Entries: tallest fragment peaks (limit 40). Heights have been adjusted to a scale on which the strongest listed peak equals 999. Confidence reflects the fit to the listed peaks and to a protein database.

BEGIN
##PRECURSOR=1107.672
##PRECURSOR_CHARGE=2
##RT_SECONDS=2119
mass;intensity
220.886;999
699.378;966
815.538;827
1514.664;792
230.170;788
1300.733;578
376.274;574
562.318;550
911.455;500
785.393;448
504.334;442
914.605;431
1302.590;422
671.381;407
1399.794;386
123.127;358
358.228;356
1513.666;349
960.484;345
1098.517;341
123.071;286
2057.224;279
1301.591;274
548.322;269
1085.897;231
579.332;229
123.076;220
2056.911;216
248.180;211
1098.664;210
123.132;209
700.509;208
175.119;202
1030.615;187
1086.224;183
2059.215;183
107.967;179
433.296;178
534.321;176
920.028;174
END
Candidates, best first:
  [TMT6plex]-IK[TMT6plex]DVPEVQETIQK[TMT6plex] 0.90
Modified residues: a TMT 6/10/11-plex tag on the N-terminus, a TMT 6/10/11-plex tag on K2 and a TMT 6/10/11-plex tag on K13
Molecular formula: C91[13C]12H175N20[15N]3O29
Calculated monoisotopic mass: 2213.3240 Da
Matched intensity: 30%
Bond coverage: 5 of 12
Protein: Phosphoenolpyruvate synthase (DQK91_06945, A0A6P1ZK04)
Location: 792-804
Measured neutral mass: 2213.329 Da
Order not fixed by the main ion series: I1-K2, P5-I11
Peak annotations:
815.538  b_3
230.170  intact tag
1300.733  y_9
376.274  y_1
504.334  y_2
914.605  b_4
1399.794  y_10
1098.664  parent-H2O++
700.509  b_2
920.028  b_12++

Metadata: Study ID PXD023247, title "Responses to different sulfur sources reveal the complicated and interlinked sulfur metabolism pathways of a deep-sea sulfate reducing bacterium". This one is from Oceanidesulfovibrio marinus. Sample conditions: run type: fraction series; strain: CS1; material: cells. Enzyme: trypsin. The measurements used Q Exactive Plus as the mass spectrometer and HCD for fragmentation.